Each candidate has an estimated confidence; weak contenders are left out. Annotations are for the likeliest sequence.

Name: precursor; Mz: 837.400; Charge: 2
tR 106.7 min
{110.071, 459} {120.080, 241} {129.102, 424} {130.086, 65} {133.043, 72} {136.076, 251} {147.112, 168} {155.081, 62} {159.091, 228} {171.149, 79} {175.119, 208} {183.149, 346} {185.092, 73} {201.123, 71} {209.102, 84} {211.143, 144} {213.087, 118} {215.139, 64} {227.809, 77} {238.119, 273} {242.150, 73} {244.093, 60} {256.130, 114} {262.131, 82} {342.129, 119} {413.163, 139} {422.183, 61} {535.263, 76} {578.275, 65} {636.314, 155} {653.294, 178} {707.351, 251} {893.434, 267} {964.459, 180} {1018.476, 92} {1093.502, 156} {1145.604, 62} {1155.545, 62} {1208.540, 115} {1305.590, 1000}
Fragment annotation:
- 175.119: y1 +R
- 422.183: y3 +SC[+57.0215]
- 535.263: y4 +L
- 636.314: y5 +T
- 707.351: y6 +A
- 893.434: y7 +W
- 964.459: y8 +A
- 1093.502: y9 +E
- 1208.540: y10 +D
- 1305.590: y11 +P
- 653.294: y11 2+
- 256.130: b3 +ASP
- 238.119: b3-H2O
- 183.149: PL-CO internal
- 185.092: SP internal
- 201.123: LS internal
- 211.143: PL internal
- 213.087: PD internal
- 215.139: TL internal
- 342.129: PDE internal
- 133.043: Imm-C(cam)
- 159.091: Imm-W
ID: ASPLPDEAWATLSC[+57.0215]R
Reliability: 99%
Explained intensity: 63% | Bond coverage: 11 of 14 | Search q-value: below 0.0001 | From protein: F-box/LRR-repeat protein 8 (Fbxl8, Q8CIG9) | Location: 234-248

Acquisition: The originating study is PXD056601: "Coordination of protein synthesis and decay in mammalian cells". This one is from Mus musculus. The proteins underwent trypsin digestion. Fragmentation was carried out by HCD, with Orbitrap Exploris 480 as the instrument.